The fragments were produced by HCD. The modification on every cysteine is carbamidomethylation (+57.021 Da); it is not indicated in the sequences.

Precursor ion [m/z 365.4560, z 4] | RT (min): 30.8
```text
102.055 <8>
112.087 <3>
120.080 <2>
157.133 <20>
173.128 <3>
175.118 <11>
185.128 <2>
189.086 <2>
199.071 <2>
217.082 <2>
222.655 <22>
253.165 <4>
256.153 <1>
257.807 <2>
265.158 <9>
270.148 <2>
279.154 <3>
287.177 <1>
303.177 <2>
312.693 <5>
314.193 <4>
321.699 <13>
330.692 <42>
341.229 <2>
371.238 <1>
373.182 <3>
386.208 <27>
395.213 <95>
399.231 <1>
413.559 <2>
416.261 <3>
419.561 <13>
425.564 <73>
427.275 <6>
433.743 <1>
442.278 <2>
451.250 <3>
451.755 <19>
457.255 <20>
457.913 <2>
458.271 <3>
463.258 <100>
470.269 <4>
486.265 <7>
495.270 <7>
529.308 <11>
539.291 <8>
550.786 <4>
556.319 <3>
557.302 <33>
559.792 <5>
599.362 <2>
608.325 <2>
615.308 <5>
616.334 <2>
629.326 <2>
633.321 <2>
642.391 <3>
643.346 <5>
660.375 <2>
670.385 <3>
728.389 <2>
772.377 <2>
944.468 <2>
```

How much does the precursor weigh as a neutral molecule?
1457.795 Da, where the mass equals 4 times (m/z − 1.00728).

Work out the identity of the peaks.
immonium E = 102.06, immonium R-NH3 = 112.09, a2 = 157.13, y1 = 175.12, b2 = 185.13, internal-ES-CO = 189.09, internal-ES-H2O = 199.07, internal-ES = 217.08, y3++ = 222.66, b5-H2O++ = 270.15, b5++ = 279.15, y4++ = 287.18, y2-NH3 = 314.19, y5++ = 330.69, b3 = 341.23, internal-RES = 373.18, y6-H2O++ = 386.21, y6++ = 395.21, internal-IRE = 399.23, y10+++ = 425.56, y3-NH3 = 427.28, a4 = 442.28, y7++ = 451.76, y11+++ = 463.26, b4 = 470.27, y8-H2O++ = 486.27, y8++ = 495.27, a5 = 529.31, b5-H2O = 539.29, y9-H2O++ = 550.79, y4-NH3 = 556.32, b5 = 557.30, y9++ = 559.79, y10-NH3++ = 629.33, a6 = 642.39, y5-NH3 = 643.35, y5 = 660.38, b6 = 670.39

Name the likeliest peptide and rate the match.
1) AIRESIESEIRR - confident

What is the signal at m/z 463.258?
For m/z 463.258, the assignment is y11+++: the last 11 residues (IRESIESEIRR), charge 3+.